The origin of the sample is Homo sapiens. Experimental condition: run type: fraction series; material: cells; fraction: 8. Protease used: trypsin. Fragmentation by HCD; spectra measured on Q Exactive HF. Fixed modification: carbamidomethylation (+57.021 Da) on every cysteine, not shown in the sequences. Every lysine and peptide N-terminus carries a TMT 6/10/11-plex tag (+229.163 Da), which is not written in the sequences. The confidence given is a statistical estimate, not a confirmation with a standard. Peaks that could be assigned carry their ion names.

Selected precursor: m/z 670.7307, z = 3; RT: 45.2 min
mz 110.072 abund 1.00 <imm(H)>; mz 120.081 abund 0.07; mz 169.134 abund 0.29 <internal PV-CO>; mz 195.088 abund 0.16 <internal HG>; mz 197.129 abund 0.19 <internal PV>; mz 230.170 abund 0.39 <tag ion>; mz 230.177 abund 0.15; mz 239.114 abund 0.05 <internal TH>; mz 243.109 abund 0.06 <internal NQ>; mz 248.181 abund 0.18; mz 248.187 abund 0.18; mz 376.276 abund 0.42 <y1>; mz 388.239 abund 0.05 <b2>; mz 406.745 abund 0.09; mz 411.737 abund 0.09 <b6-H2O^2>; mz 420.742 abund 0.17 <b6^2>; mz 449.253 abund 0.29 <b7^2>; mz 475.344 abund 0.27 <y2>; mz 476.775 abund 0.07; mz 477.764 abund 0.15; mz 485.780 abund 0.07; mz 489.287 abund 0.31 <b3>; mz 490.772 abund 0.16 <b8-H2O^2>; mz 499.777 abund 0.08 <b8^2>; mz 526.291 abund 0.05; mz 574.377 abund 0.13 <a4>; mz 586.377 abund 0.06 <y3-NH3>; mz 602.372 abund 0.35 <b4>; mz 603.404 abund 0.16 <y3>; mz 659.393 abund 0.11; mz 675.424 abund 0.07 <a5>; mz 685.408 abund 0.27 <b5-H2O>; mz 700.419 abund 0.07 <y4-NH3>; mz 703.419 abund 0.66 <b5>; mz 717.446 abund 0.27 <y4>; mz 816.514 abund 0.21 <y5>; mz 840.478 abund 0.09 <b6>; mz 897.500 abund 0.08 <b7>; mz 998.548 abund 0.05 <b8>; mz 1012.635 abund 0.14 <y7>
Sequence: TGTITHGTPVVNQVK (99%)
Molecular formula: C83[13C]8H154N22[15N]2O26; Mass error: +1.4 ppm; Share of listed intensity explained: 86%; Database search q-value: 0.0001; Protein's organism: Homo sapiens; Observed mass: 2009.170 Da; Stretches of unproven order: T1-G2, P9-V10